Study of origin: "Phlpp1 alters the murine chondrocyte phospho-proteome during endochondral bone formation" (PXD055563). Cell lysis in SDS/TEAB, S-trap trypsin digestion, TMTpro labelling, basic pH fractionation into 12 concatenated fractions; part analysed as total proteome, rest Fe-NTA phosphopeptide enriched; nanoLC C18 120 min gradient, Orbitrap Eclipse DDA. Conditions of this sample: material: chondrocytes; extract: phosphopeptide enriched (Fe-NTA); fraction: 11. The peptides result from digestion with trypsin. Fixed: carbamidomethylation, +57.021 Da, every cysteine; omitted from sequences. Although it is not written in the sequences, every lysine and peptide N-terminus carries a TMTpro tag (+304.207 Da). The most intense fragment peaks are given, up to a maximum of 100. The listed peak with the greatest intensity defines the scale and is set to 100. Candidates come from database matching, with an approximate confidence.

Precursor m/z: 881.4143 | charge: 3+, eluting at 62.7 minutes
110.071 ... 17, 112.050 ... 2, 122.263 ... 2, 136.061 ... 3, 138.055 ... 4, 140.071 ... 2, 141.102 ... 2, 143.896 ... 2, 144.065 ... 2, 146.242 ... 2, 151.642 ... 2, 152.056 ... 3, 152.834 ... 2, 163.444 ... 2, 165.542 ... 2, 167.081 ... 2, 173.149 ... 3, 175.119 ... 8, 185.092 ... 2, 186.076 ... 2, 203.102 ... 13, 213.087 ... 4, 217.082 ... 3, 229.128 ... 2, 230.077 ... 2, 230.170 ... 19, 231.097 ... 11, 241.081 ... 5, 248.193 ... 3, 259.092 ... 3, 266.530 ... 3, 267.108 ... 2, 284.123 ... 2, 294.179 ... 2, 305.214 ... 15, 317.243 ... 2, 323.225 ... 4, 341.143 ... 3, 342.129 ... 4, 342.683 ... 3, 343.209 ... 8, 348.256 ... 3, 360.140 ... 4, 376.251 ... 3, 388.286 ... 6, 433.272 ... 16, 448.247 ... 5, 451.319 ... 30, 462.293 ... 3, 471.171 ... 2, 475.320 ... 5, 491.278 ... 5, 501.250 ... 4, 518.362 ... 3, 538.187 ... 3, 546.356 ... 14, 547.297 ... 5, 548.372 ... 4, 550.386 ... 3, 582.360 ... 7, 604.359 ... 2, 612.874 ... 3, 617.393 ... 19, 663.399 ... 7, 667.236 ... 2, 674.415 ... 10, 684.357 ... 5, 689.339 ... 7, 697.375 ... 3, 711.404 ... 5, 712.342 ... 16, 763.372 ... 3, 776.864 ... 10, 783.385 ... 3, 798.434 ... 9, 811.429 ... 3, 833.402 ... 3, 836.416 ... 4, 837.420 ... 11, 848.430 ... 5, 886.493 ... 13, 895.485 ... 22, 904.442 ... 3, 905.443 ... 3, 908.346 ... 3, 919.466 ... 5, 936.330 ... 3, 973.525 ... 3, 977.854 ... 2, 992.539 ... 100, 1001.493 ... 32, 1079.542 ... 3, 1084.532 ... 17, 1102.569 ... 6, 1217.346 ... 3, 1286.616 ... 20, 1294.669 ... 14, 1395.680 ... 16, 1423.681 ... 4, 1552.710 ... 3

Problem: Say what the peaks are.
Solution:
* 110.071 = Imm-H
* 167.081 = internal PS-H2O
* 185.092 = internal PS
* 213.087 = internal PD
* 217.082 = internal SE
* 267.108 = internal HE
* 305.214 = tag ion
* 341.143 = internal AGPD
* 433.272 = b1
* 448.247 = y5²⁺
* 451.319 = y1
* 518.362 = a2
* 546.356 = b2
* 582.360 = y2
* 617.393 = b3
* 674.415 = b4
* 711.404 = y3
* 712.342 = b11-H3PO4²⁺
* 776.864 = b12-H3PO4²⁺
* 798.434 = y4
* 886.493 = b6
* 895.485 = y5
* 973.525 = b7
* 992.539 = y6
* 1102.569 = b8
* 1286.616 = b10-H3PO4
* 1423.681 = b11-H3PO4
* 1552.710 = b12-H3PO4

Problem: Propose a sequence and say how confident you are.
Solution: QIAGPDSES(+79.97)DHEPPSEMK
Posterior probability: 99%
Competing matches: nothing close

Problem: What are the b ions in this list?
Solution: b1, b2, b3, b4, b6, b7 and b8.

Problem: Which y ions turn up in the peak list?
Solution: y1, y2, y3, y4, y5 and y6.